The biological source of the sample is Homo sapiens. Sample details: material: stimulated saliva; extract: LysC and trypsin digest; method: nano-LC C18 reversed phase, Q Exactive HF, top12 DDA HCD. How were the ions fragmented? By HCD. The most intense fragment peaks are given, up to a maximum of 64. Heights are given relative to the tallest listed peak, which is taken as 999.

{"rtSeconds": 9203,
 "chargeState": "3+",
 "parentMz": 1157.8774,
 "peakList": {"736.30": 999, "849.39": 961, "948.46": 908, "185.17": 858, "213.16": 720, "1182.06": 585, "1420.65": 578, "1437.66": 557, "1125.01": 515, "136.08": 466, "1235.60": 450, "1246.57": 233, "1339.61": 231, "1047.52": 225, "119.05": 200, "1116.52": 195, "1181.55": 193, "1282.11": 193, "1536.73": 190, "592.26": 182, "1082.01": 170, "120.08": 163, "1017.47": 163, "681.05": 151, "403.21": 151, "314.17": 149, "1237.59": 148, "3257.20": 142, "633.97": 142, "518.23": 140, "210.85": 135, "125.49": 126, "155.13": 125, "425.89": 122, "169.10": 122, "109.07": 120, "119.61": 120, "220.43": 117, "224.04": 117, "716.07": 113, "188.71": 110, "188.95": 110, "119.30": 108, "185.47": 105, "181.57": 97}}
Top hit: FLRTLYDAELSQ(+0.98)MQSHISDTSVVLSMDNNR
How sure: low
Other contenders: FLRTLYDAELSQMQSHISDTSVVLSMDNNR at M+1, very low
Source protein: Keratin, type II cytoskeletal 3 (KRT3, P12035)
Residues: 334-363
Precursor neutral mass: 3470.610 Da
Fragment annotation (best match): 736.30 y6+ | 849.39 y7+ | 948.46 y8+ | 185.17 internal-VL-CO | 213.16 internal-VL | 1182.06 y21++ | 1420.65 y13-NH3+ | 1437.66 y13+ | 136.08 immonium Y | 1235.60 y11+ | 1246.57 y22++ | 1339.61 y24++ | 1047.52 y9+ | 1282.11 y23++ | 1082.01 y19++ | 120.08 immonium F | 1017.47 y18++ | 403.21 y3+ | 314.17 internal-AEL | 518.23 y4+